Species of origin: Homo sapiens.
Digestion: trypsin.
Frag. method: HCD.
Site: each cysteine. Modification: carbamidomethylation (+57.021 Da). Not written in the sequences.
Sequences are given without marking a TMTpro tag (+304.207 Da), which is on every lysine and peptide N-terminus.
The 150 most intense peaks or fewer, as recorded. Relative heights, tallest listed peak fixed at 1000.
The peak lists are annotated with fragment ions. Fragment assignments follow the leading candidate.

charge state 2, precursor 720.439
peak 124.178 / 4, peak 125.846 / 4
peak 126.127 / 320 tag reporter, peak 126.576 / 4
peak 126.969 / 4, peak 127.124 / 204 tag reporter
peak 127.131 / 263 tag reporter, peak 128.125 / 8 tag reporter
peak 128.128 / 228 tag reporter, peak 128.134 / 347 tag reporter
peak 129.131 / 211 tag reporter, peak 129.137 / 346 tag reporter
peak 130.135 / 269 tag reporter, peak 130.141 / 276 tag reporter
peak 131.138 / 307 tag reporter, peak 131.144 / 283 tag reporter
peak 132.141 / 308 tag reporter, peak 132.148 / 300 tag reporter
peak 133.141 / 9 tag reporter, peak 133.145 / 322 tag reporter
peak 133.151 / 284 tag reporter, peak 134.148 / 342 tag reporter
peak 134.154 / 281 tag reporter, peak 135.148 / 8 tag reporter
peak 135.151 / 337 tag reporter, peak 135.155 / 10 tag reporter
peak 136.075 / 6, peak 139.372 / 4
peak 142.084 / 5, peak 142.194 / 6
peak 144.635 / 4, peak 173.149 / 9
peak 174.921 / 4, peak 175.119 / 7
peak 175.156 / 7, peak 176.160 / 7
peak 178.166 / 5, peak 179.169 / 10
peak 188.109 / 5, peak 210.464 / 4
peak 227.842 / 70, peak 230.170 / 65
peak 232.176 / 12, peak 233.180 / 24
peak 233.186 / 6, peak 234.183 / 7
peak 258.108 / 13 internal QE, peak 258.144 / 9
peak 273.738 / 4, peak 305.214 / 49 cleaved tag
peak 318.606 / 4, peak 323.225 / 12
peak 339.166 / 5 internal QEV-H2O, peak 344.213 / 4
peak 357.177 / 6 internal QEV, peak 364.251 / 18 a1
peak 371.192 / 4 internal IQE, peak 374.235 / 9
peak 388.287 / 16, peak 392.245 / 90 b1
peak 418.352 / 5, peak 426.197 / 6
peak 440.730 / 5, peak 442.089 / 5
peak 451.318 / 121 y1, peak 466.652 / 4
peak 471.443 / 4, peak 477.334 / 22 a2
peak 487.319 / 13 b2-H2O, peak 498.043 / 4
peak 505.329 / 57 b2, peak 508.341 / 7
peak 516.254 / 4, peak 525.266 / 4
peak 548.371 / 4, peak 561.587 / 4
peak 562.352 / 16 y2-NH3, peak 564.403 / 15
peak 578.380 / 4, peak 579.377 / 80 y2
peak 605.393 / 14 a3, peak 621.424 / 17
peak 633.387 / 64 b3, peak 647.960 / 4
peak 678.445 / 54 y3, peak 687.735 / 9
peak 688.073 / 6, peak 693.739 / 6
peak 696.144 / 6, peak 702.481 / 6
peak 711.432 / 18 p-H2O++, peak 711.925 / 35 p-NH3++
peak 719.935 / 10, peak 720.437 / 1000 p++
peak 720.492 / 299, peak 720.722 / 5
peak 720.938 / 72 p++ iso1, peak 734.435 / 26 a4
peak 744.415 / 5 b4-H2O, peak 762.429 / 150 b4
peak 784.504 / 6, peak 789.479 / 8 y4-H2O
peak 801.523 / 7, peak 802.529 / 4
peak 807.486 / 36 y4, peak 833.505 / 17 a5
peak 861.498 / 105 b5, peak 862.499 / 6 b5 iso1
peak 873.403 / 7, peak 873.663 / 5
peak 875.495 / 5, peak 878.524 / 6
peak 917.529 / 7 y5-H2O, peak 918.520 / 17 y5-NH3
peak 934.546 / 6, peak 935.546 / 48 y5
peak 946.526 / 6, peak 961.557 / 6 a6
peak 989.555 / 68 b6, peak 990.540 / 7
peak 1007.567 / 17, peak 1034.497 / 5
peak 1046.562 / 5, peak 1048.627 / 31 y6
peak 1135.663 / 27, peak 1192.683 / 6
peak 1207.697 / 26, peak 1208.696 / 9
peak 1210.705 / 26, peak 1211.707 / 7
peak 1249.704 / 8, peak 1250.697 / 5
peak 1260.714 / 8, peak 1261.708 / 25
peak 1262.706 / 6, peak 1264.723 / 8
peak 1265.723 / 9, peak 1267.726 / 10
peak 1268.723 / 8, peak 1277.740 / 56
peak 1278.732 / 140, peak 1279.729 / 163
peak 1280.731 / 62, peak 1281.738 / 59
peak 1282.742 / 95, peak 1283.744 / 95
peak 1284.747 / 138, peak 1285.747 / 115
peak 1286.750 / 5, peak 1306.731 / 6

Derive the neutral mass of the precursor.
From (m/z − 1.00728) × 2 we get 1438.863 Da.

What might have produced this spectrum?
SIQEVQK, 99%